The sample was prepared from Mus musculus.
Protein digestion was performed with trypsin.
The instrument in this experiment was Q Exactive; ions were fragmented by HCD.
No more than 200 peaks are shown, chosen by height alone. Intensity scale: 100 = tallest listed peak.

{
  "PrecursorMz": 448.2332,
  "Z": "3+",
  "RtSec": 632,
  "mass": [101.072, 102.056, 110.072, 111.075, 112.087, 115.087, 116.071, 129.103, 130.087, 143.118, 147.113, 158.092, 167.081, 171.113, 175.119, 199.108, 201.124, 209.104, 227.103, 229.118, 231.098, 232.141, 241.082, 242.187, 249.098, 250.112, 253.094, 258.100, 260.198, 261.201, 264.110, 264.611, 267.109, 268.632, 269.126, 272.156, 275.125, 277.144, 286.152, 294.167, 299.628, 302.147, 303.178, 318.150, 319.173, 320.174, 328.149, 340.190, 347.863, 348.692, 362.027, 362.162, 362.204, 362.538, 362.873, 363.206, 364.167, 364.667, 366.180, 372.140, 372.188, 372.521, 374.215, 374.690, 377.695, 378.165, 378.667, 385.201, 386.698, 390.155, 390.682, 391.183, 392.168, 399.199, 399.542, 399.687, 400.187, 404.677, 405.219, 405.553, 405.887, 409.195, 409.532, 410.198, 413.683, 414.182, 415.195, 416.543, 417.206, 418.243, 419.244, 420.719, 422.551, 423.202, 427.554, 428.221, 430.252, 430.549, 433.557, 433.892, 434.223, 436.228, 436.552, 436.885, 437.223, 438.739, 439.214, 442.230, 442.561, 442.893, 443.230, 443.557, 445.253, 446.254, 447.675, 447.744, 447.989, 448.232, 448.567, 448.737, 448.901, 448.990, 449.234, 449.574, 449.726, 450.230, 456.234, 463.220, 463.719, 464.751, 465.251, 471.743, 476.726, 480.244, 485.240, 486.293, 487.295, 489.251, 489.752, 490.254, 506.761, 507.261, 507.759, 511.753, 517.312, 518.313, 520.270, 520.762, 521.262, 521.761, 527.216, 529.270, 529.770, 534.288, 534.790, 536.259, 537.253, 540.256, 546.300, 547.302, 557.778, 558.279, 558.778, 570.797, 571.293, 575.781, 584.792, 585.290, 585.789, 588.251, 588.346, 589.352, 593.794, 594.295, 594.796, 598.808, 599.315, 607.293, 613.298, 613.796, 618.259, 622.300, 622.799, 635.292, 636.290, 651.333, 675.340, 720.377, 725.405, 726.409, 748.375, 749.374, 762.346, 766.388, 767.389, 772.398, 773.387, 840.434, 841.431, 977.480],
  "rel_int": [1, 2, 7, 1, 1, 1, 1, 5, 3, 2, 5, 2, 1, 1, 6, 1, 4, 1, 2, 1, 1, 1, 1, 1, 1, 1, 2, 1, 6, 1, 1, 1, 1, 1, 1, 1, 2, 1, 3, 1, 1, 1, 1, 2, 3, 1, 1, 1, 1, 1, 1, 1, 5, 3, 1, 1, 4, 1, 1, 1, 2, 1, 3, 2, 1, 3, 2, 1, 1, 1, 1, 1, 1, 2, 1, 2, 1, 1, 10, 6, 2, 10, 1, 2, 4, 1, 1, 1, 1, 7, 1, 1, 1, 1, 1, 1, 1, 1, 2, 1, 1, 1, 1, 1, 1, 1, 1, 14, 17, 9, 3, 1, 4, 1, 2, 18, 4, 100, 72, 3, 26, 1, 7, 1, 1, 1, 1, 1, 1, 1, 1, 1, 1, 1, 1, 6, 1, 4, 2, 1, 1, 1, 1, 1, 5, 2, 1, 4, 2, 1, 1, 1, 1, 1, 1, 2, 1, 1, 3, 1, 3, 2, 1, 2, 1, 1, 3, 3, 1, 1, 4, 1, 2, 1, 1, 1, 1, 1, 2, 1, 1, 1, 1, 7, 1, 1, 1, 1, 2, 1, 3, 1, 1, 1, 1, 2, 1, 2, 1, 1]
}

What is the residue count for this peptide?
Peptide length = 11 residues.

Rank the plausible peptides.
EERRPETAAQR
Probability correct: 99%

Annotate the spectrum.
prec 3+ 448.232, prec 3+ M+1 448.567, prec 3+ M+2 448.901, prec-NH3 3+ 442.561, prec-H2O 3+ 442.230, y10 3+ 405.219, prec-NH3 3+ M+1 442.893, prec 3+ M+3 449.234, y10 3+ M+1 405.553, y1 175.119, y9 3+ 362.204, y4 445.253, b9 2+ 520.762, y9 3+ M+1 362.538, y5 546.300, b10 2+ 584.792, b4 2+ 286.152, y3 374.215, b10 2+ M+1 585.290, prec-NH3 3+ M+2 443.230, int(TAAQ) 372.188, a1 102.056, y7 772.398, b9 2+ M+1 521.262, y10 3+ M+2 405.887, y1-NH3 158.092, b6 2+ 399.199, y9-NH3 2+ 534.288, y8 2+ 464.751, b8 2+ 485.240, y5-NH3 529.270, b9 2+ M+2 521.761, y10-NH3 2+ 598.808, immonium R-NH3 112.087, y9 3+ M+2 362.873, y4-NH3 428.221, b4-H2O 2+ 277.144, y4 M+1 446.254, b9-H2O 2+ 511.753, y6 675.340, y8 2+ M+1 465.251, immonium Q 101.072, y9-NH3 2+ M+1 534.790, y7 2+ 386.698, b10 2+ M+2 585.789, y5 M+1 547.302, b6-NH3 2+ M+1 391.183, b6-NH3 2+ 390.682, b3 415.195, y2 303.178, b2-H2O 241.082, int(PET) 328.149, y8-NH3 2+ 456.234, y10-NH3 2+ M+1 599.315, b8-NH3 2+ 476.726, a2 231.098, b10-H2O 2+ 575.781, y7-H2O 2+ 377.695